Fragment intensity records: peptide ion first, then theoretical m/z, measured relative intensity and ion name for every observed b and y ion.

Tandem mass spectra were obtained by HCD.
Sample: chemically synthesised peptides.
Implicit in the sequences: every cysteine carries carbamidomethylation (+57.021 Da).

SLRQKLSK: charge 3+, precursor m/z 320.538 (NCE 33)
147.113:590 "y1"
179.116:30 "b3^2"
201.123:180 "b2"
234.145:1000 "y2"
302.195:70 "y5^2"
307.193:30 "b5^2"
347.229:240 "y3"
357.224:440 "b3"
363.735:190 "b6^2"
380.245:110 "y6^2"
407.251:40 "b7^2"
436.787:80 "y7^2"
475.324:20 "y4"
485.283:180 "b4"
613.378:490 "b5"
726.462:40 "b6"

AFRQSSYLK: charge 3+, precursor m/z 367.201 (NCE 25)
147.113:250 "y1"
188.111:20 "b3^2"
212.134:10 "y3^2"
219.113:30 "b2"
252.140:20 "b4^2"
260.197:160 "y2"
295.656:20 "b5^2"
375.214:50 "b3"
423.260:130 "y3"
441.246:550 "y7^2"
503.272:50 "b4"
510.292:140 "y4"
514.780:1000 "y8^2"
590.305:30 "b5"
597.324:70 "y5"
677.337:30 "b6"
725.383:10 "y6"
840.400:30 "b7"

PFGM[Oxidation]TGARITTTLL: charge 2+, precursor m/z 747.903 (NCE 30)
132.102:66 "y1"
245.128:639 "b2"
245.186:541 "y2"
302.150:279 "b3"
417.700:66 "b8^2"
449.185:197 "b4"
474.242:98 "b9^2"
524.766:262 "b10^2"
575.290:426 "b11^2"
625.814:1000 "b12^2"
682.356:344 "b13^2"
817.514:82 "y7"
888.551:82 "y8"
945.573:312 "y9"
947.477:131 "b9"
1046.620:426 "y10"
1048.524:148 "b10"
1149.572:115 "b11"
1193.656:131 "y11"
1250.677:885 "y12"
1397.746:148 "y13"

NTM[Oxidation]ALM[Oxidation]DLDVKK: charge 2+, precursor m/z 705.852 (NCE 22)
147.113:380 "y1"
216.098:310 "b2"
275.208:490 "y2"
363.133:220 "b3"
374.276:420 "y3"
434.170:340 "b4"
489.303:420 "y4"
547.254:260 "b5"
598.307:1000 "y10^2"
602.387:480 "y5"
648.831:730 "y11^2"
717.414:260 "y6"
809.317:260 "b7"
864.450:640 "y7"
922.401:140 "b8"
977.534:400 "y8"
1037.428:330 "b9"
1048.571:640 "y9"
1136.496:320 "b10"
1195.606:210 "y10"

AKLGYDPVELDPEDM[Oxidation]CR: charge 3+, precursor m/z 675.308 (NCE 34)
175.119:57 "y1"
200.139:103 "b2"
313.223:34 "b3"
324.671:23 "b6^2"
335.150:46 "y2"
370.245:11 "b4"
373.198:34 "b7^2"
412.157:828 "y6^2"
469.671:46 "y7^2"
482.185:138 "y3"
533.308:80 "b5"
597.212:253 "y4"
648.335:529 "b6"
726.255:276 "y5"
745.388:92 "b7"
823.307:1000 "y6"
844.456:264 "b8"
938.334:149 "y7"
973.499:333 "b9"
1051.418:69 "y8"
1086.583:34 "b10"
1180.461:57 "y9"
1201.610:126 "b11"

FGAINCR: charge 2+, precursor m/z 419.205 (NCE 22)
175.119:30 "y1"
205.097:590 "b2"
276.134:400 "b3"
281.642:40 "y4^2"
317.160:90 "y5^2"
335.150:60 "y2"
345.671:40 "y6^2"
389.218:50 "b4"
449.193:700 "y3"
562.277:540 "y4"
633.314:630 "y5"
690.335:1000 "y6"

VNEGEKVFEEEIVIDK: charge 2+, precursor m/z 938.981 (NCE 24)
147.113:310 "y1"
214.119:80 "b2"
262.140:800 "y2"
343.161:170 "b3"
375.224:850 "y3"
474.292:500 "y4"
529.225:280 "b5"
587.376:180 "y5"
645.796:350 "b11^2"
657.320:310 "b6"
674.872:140 "y11^2"
702.338:560 "b12^2"
716.419:180 "y6"
751.872:420 "b13^2"
756.389:850 "b7"
767.904:540 "y13^2"
808.414:70 "b14^2"
832.425:450 "y14^2"
845.461:220 "y7"
865.928:70 "b15^2"
889.446:370 "y15^2"
903.457:310 "b8"
974.504:360 "y8"
1032.500:200 "b9"
1121.573:1000 "y9"
1161.542:150 "b10"
1220.641:600 "y10"
1348.736:340 "y11"
1403.669:250 "b12"
1502.737:370 "b13"
1615.821:170 "b14"

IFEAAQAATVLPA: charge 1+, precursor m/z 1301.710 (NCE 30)
187.108:50 "y2"
261.160:40 "b2"
390.202:70 "b3"
461.239:280 "b4"
532.277:500 "b5"
660.335:570 "b6"
731.372:1000 "b7"
802.409:450 "b8"
903.457:200 "b9"
1002.525:70 "b10"
1115.609:40 "b11"